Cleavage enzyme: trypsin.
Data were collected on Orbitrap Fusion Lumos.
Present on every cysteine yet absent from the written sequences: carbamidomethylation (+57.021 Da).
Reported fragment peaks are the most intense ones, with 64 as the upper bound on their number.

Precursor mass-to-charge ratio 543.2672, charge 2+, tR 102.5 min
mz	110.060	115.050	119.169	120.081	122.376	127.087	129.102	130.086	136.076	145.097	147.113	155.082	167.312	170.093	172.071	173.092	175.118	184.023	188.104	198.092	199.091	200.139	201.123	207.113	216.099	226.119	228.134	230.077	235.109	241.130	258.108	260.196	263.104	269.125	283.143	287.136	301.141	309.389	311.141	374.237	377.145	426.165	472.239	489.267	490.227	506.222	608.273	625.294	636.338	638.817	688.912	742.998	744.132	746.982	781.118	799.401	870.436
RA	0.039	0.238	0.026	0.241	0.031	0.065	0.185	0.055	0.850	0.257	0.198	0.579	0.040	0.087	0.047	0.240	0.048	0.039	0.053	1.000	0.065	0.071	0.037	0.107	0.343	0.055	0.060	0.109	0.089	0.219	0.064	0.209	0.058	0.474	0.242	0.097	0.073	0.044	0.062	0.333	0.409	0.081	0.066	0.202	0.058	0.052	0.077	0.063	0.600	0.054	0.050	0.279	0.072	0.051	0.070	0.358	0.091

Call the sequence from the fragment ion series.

For the precursor at m/z 543.2672 in charge state 2+, the neutral mass is 1084.520 Da.

For the y series, read from the C-terminus and start from water plus a proton (19.018):
y1 147.113: +128.095 = K
y2 260.196: +113.083 = L/I
y3 374.237: +114.041 = N
y4 489.267: +115.030 = D
y5 636.338: +147.071 = F
y6 799.401: +163.063 = Y
y7 870.436: +71.035 = A
From: last y ion; to: whole peptide (MH+); difference: 215.09 = possibly N + T, or Q + S

Beginning at a proton (1.007), read the b ions from the N-terminus:
b? 115.050: +114.043 = a mass that would fit N, or G + G
b? 216.099: +101.049 = T
b? 287.136: +71.037 = A

What the steps support is (114.043 Da)TAYFDNLK; they leave the rest open. Each L may be isoleucine.

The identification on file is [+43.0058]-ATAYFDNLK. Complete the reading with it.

The gap of 114.043 is [+43.0058]-A, calculated 114.043.
Calculated mass 1084.519 Da; observed 1084.520 Da.

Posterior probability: 90%
Peaks accounted for: b1 (115.050), Imm-F (120.081), y1-18 (129.102), y1-17 (130.086), Imm-Y (136.076), TA-28 internal (145.097), y1 (147.113), TA-18 internal (155.082), TA internal (173.092), a2 (188.104), NL-28 internal (200.139), AY-28 internal (207.113), b2 (216.099), NL internal (228.134), DN internal (230.077), AY internal (235.109), y2 (260.196), FD internal (263.104), b3-18 (269.125), YF-28 internal (283.143), b3 (287.136), YF internal (311.141), y3 (374.237), FDN internal (377.145), YFD internal (426.165), y4-17 (472.239), y4 (489.267), FDNL internal (490.227), y5 (636.338), y6 (799.401), y7 (870.436)